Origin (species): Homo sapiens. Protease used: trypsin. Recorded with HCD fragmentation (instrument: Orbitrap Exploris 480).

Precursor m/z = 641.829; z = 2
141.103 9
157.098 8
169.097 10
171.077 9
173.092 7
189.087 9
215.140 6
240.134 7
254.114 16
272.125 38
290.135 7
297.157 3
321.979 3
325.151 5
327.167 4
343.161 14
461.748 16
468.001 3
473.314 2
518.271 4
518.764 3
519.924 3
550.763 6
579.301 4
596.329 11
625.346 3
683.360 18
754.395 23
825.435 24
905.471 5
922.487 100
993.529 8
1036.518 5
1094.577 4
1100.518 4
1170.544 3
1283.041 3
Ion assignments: 683.360 [b7], 754.395 [b8 +A], 825.435 [b9 +A], 922.487 [b10 +P], 461.748 [b10++], 993.529 [b11 +A], 905.471 [b10-NH3]
Best match: GQNSKAPAAPADR - 0.50
Observed mass: 1281.643 Da